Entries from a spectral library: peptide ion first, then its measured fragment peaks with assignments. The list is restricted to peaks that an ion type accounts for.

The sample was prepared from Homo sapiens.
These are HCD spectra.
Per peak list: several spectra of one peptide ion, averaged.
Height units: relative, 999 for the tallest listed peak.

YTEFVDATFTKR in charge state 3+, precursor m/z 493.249
102.056,79 Imm-E
120.081,305 Imm-F
136.076,999 Imm-Y
175.120,231 y1
203.104,128 int(TE-CO)
213.088,43 int(TE-H2O)
215.104,50 int(VD)
219.150,173 int(FV-CO)
231.099,217 int(TE)
231.114,80 int(TF-H2O)
237.125,361 a2
247.109,114 b2-H2O
247.145,53 int(FV)
249.125,227 int(TF)
259.109,60 int(EF-H2O)
265.119,121 b2
277.120,129 int(EF)
326.694,45 y5^2
362.173,61 int(FVD)
362.212,81 y6^2
376.153,42 b3-H2O
378.167,97 int(TEF)
404.264,121 y3
419.727,109 y7^2
469.261,157 y8^2
542.795,163 y9^2
551.333,264 y4
598.313,115 y10-H2O^2
607.319,82 y10^2
652.380,300 y5
657.842,72 y11^2
723.417,300 y6
820.441,40 y7-H2O
821.427,41 y7-NH3
838.446,682 y7
937.516,259 y8
1084.586,113 y9
Confidence in the match: 0.99

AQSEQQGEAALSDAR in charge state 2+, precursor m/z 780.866
101.071,65 Imm-Q
175.120,88 y1
183.077,338 b2-NH3
189.088,67 int(SE-CO)
199.071,47 int(SE-H2O)
200.104,542 b2
216.099,27 int(QS)
217.083,127 int(SE)
240.099,118 int(EQ-H2O)
246.157,852 y2
257.126,103 int(QQ)
258.109,66 int(EQ)
269.125,85 b3-H2O
270.109,27 b3-NH3
287.136,164 b3
327.132,58 int(QSE-H2O)
345.142,150 int(QSE)
361.185,124 y3
398.169,117 b4-H2O
416.179,91 b4
448.217,317 y4
473.202,61 int(QSEQ)
526.227,61 b5-H2O
527.216,53 b5-NH3
544.238,68 b5
561.302,270 y5
564.277,101 y11-H2O^2
632.338,359 y6
672.299,56 b6
703.376,483 y7
712.292,25 b7-NH3
832.419,193 y8
871.429,26 y9-H2O
889.441,999 y9
999.491,52 y10-H2O
1000.477,193 y10-NH3
1017.500,504 y10
1127.551,47 y11-H2O
1128.535,115 y11-NH3
1145.557,242 y11
1274.604,99 y12
1275.605,119 y12 M+1
1344.612,30 y13-NH3
1361.633,288 y13
1362.636,315 y13 M+1
Confidence in the match: 0.99

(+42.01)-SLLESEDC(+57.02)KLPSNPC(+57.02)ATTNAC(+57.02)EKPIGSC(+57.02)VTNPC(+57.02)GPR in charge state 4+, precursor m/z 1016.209
133.043,113 Imm-C(cam)
173.129,180 int(VT-CO)
175.119,93 y1
185.092,76 int(PS)
201.124,209 int(VT)
215.139,923 a2
225.124,207 b2-H2O
230.096,122 int(PC(+57.02)-CO)
243.134,999 b2
258.091,199 int(PC(+57.02))
272.172,69 y2
281.125,126 int(PSN-H2O)
289.133,99 int(C(+57.02)K)
299.136,179 int(PSN)
329.128,107 int(PC(+57.02)A)
329.193,79 y3
330.167,80 int(LES)
338.208,125 b3-H2O
356.218,256 b3
402.218,85 int(C(+57.02)KL)
404.161,70 int(DC(+57.02)K)
430.176,94 int(PC(+57.02)AT)
485.261,189 b4
586.278,424 y5
627.257,70 int(PSNPC(+57.02)A)
700.321,166 y6
707.833,203 y13^2
771.878,124 y14^2
801.369,341 y7
849.712,315 y23^3
900.433,123 y8
916.413,109 y16^2
949.084,104 y26^3
951.929,108 y17^2
1008.957,157 y18^2
1059.482,186 y19^2
1110.005,240 y20^2
1145.524,177 y21^2
1147.499,76 y10
1193.199,81 y32^3
1199.557,100 b10-H2O
1204.517,228 y11
1217.573,293 b10
1225.533,106 y22^2
1274.065,368 y23^2
1414.656,400 y13
1423.130,185 y26^2
1515.702,69 b13
Confidence in the match: 0.99

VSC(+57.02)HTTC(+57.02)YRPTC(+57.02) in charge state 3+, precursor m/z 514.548
110.072,316 Imm-H
133.043,204 Imm-C(cam)
136.076,56 Imm-Y
159.113,221 a2
179.049,297 y1
187.108,112 b2
221.104,41 int(HT-H2O)
239.115,141 int(HT)
248.070,92 int(SC(+57.02))
270.102,40 int(C(+57.02)H-CO)
280.098,78 y2
298.098,273 int(C(+57.02)H)
329.129,41 b3-H2O
367.119,77 int(SC(+57.02)H-H2O)
377.150,271 y3
385.130,278 int(SC(+57.02)H)
399.145,44 int(C(+57.02)HT)
456.203,41 a4
484.201,40 b4
486.178,189 int(SC(+57.02)HT)
533.252,238 y4
567.236,67 b5-H2O
583.250,84 b9^2
589.249,487 y9-H2O^2
598.255,573 y9^2
668.291,55 b6-H2O
669.263,176 y10-H2O^2
673.295,55 b11-H2O^2
678.268,252 y10^2
682.303,77 b11^2
696.316,409 y5
712.781,495 y11-H2O^2
721.786,999 y11^2
856.347,404 y6
957.395,520 y7
1040.432,75 y8-H2O
1058.443,661 y8
1195.502,147 y9
Confidence in the match: 0.99